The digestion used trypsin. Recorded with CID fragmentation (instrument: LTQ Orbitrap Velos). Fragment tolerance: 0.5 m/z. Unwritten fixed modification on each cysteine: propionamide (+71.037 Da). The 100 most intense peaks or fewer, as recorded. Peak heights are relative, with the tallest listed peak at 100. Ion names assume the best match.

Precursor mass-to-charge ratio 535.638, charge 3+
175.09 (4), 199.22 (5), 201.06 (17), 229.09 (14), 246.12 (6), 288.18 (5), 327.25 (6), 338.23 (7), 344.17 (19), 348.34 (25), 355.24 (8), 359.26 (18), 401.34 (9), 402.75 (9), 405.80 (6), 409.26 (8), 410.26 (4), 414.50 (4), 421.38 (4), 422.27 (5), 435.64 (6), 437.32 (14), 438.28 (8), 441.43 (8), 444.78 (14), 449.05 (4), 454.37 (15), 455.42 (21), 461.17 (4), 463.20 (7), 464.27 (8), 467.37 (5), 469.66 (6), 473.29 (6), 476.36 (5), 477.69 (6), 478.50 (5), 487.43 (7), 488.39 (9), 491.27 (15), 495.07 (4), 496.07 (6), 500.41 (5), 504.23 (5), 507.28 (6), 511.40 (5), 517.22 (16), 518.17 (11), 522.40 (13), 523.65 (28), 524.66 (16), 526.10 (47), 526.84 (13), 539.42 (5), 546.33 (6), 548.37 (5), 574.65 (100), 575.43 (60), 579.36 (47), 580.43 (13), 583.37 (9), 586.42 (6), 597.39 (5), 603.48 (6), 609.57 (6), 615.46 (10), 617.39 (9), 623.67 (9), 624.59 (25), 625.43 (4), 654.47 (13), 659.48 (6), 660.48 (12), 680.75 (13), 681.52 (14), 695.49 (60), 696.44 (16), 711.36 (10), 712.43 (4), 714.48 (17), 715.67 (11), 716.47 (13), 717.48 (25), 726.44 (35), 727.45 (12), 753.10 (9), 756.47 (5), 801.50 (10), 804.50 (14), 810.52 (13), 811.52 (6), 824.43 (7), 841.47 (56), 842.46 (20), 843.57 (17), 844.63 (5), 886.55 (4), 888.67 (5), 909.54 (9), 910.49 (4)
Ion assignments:
- 175.09: y1 +R
- 288.18: y2 +I
- 488.39: y4 +SL
- 660.48: y6 +GD
- 717.48: y7 +G
- 359.26: y7++
- 804.50: y8 +S
- 402.75: y8++
- 476.36: y9++ +F
- 583.37: y11++ +VD
- 327.25: b3 +KVV
- 539.42: b5 +LV
- 654.47: b6 +D
- 801.50: b7 +F
- 888.67: b8 +S
- 444.78: b8++
- 473.29: b9++ +G
- 659.48: b13++
- 422.27: b4-H2O
- 522.40: b5-NH3
- 401.34: y3 or b7++
Suggested sequence: KVVLVDFSGGDSLIR (confidence 99%)
Molecular formula: C72H121N19O22
Calculated monoisotopic mass: 1603.8934 Da
Share of listed intensity explained: 16%
Bond coverage: 10 of 14
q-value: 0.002
Observed mass: 1603.892 Da